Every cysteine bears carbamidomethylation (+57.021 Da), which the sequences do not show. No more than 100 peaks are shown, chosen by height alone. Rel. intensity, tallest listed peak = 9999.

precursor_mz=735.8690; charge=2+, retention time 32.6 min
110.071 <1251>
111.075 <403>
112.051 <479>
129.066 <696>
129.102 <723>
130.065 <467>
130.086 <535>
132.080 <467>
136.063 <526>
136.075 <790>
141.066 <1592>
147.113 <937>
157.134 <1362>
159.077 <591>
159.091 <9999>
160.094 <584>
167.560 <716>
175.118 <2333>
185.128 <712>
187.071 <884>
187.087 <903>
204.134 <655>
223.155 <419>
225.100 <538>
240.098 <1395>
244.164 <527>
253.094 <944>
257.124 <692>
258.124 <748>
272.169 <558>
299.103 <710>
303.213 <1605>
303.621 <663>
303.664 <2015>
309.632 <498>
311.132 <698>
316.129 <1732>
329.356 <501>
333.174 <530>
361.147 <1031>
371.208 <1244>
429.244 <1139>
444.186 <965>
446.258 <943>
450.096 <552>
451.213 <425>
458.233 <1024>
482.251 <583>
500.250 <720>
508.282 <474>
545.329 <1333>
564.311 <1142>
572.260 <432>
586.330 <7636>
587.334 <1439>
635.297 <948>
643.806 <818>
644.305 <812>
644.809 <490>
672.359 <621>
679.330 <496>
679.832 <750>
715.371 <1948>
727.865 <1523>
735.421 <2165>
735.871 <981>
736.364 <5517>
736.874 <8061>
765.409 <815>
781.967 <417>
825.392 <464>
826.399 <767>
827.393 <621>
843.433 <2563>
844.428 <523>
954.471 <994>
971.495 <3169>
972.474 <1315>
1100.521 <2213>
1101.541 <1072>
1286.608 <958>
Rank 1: LAWEQQEPGERK (very strong)
Mods: none
Formula: C64H99N19O21
Precursor mass error: -1.9 ppm
Cleavages seen: 9 of 11
Source protein: Ribosome biogenesis protein BOP1 (BOP1, Q14137)
Position in protein: 328-339
Precursor neutral mass: 1469.723 Da
Stretches of unproven order: P8-E10
Fragment ions:
m/z 147.113: y1 +K
m/z 303.213: y2 +R
m/z 586.330: y5 +PGE
m/z 715.371: y6 +E
m/z 843.433: y7 +Q
m/z 971.495: y8 +Q
m/z 1100.521: y9 +E
m/z 1286.608: y10 +W
m/z 643.806: y10++
m/z 679.330: y11++ +A
m/z 185.128: b2 +LA
m/z 371.208: b3 +W
m/z 500.250: b4 +E
m/z 129.102: y1-H2O
m/z 130.086: y1-NH3
m/z 826.399: y7-NH3
m/z 954.471: y8-NH3
m/z 635.297: y10-NH3++
m/z 157.134: a2
m/z 735.871: precursor++
m/z 159.077: internal GE-CO
m/z 187.071: internal GE
m/z 257.124: internal QQ
m/z 258.124: internal AW
m/z 316.129: internal WE
m/z 444.186: internal WEQ
m/z 159.091: W immonium
m/z 160.094: W immonium M+1
m/z 587.334: y5 M+1
m/z 644.305: y10++ M+1
m/z 644.809: y10++ M+2
m/z 679.832: y11++ M+1

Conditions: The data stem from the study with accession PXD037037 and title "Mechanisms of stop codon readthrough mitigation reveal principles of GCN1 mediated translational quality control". Species in the dataset: Caenorhabditis elegans and Homo sapiens. Digestion: trypsin. Instrument: Q Exactive HF (fragmentation by HCD).